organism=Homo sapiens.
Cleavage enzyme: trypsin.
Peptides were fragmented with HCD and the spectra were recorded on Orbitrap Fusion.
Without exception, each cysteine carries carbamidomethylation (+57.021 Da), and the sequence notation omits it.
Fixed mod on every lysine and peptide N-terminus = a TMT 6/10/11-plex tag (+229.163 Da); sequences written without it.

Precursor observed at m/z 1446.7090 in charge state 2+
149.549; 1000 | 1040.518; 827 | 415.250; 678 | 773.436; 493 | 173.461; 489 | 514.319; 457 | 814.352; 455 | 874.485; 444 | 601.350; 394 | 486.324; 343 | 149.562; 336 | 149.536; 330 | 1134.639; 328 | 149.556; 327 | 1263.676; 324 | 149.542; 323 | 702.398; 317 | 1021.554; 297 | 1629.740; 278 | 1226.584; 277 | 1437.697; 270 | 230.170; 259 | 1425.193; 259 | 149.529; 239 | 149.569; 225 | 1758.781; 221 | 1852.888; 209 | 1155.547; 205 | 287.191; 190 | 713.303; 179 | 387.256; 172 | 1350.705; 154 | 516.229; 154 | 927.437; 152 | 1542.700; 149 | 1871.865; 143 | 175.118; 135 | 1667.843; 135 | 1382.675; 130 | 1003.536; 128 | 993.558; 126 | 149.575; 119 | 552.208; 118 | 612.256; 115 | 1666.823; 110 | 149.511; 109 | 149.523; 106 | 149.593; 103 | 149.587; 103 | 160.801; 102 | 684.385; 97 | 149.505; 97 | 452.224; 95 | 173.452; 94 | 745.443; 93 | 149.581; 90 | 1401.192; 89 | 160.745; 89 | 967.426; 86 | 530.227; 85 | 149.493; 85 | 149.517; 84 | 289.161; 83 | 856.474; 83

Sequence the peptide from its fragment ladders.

The precursor ion at m/z 1446.7090 carries charge 2+, so its neutral mass is 2891.403 Da.

y-ion series, C-terminus onward, starting at 19.018 (water plus a proton):
y1 175.118: +156.100 = R
y(n) 289.161: +114.043 = possibly N, or G + G
y(n) 452.224: +163.063 = Y
y(n) 612.256: +160.032 = C(+57.02)
y(n) 713.303: +101.047 = T
y(n) 814.352: +101.049 = T
y(n) 927.437: +113.085 = L/I
y(n) 1040.518: +113.081 = L/I
y(n) 1155.547: +115.029 = D
y(n) 1226.584: +71.037 = A
y(n) 1382.675: +156.091 = a gap that may be R, or G + V (this step gives no order)
y(n) 1542.700: +160.025 = C(+57.02)
y(n) 1629.740: +87.040 = S
y(n) 1758.781: +129.041 = E
y(n) 1871.865: +113.084 = L/I
Subtract the last y ion from the whole peptide (MH+): 1020.55 = a stretch of undetermined residues

Reading from the N-terminal end, the b series starts at a proton (1.007):
b1 287.191: +286.184 = G with the terminal +229.16
b2 415.250: +128.059 = Q
b3 514.319: +99.069 = V
b4 601.350: +87.031 = S
b5 702.398: +101.048 = T
b6 773.436: +71.038 = A
b7 874.485: +101.049 = T
b8 1021.554: +147.069 = F
b9 1134.639: +113.085 = L/I
b10 1263.676: +129.037 = E
b11 1350.705: +87.029 = S
b(n) 1666.823: +316.118 = a gap that may be C(+57.02) + R (this step gives no order)
b(n) 1852.888: +186.065 = a gap that may be W, or A + D, or E + G (this step gives no order)

What the steps support is GQVSTATFLESC[156.091 Da]ADLLTTCY[114.043 Da]R; they leave the rest open. I and L are not distinguished.

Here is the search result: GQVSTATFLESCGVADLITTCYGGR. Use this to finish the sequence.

GV accounts for the 156.091 gap (calc. 156.090).
GG accounts for the 114.043 gap (calc. 114.043).
Calculated mass 2891.400 Da; observed 2891.403 Da.

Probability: 0.99
Marked peaks:
ion	m/z
y9	1040.518
b2	415.250
b6	773.436
b3	514.319
y7	814.352
b7	874.485
b4	601.350
a3	486.324
b9	1134.639
b10	1263.676
b5	702.398
b8	1021.554
y15	1629.740
y11	1226.584
parent-H2O²⁺	1437.697
tag ion	230.170
y16	1758.781
b16	1852.888
y10	1155.547
b1	287.191
y6	713.303
a2	387.256
b11	1350.705
y8	927.437
y14	1542.700
y17	1871.865
y1	175.118
y13	1382.675
b8-H2O	1003.536
a8	993.558
y5	612.256
b14	1666.823
b5-H2O	684.385
y4	452.224
a6	745.443
y3	289.161
b7-H2O	856.474